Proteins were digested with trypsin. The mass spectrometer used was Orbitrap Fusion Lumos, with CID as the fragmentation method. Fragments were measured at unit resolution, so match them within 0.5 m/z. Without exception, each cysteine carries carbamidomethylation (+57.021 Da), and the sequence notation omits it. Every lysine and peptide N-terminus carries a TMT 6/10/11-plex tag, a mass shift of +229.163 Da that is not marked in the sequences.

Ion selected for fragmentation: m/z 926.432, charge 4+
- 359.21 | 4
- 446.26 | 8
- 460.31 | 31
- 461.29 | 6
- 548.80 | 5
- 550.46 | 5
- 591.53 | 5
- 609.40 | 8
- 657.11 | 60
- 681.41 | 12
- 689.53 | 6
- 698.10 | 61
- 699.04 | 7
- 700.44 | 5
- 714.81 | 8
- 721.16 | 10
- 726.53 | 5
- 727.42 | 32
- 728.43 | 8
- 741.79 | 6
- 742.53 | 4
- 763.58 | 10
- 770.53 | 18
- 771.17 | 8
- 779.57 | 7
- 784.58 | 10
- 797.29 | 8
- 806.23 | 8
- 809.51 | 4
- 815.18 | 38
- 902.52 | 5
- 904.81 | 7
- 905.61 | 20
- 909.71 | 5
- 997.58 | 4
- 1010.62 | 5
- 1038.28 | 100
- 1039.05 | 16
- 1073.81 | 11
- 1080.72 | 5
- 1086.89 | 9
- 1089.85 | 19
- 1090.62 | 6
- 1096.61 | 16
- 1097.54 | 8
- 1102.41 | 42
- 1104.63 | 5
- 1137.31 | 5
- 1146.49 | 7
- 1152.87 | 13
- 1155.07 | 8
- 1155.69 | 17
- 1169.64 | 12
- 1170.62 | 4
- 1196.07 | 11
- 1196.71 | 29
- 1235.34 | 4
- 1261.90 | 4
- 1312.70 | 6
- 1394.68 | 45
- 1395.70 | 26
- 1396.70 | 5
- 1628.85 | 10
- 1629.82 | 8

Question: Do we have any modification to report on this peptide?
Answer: No, none to report.

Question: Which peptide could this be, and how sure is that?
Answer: TEPGIGPEGNMSTGAPQPNLMPSNPDSGMYSPSR
How sure: near certain, 99%

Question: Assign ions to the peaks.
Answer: 359.21 (y3), 446.26 (y4), 609.40 (y5), 797.29 (y7), 1096.61 (y10), 548.80 (y10++), 1394.68 (y13), 698.10 (y13++), 763.58 (y14++), 1038.28 (y19++), 1073.81 (y20++), 1102.41 (y21++), 1152.87 (y22++), 1196.07 (y23++), 1261.90 (y24++), 460.31 (b2), 727.42 (b5), 784.58 (b6), 1010.62 (b8), 1312.70 (b11), 657.11 (b11++), 700.44 (b12++), 1628.85 (b15), 815.18 (b15++), 1089.85 (b20++), 1155.07 (b21++), 1080.72 (b20-H2O++), 461.29 (b2 13C), 728.43 (b5 13C), 1097.54 (y10 13C), 1395.70 (y13 13C), 1629.82 (b15 13C)

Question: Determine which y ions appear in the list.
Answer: y3, y4, y5, y7, y10, y13, y14, y19, y20, y21, y22, y23 and y24.

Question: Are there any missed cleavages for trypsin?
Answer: There are none.

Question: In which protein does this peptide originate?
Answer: AT-rich interactive domain-containing protein 1A (ARID1A, O14497), residues 1290 to 1323.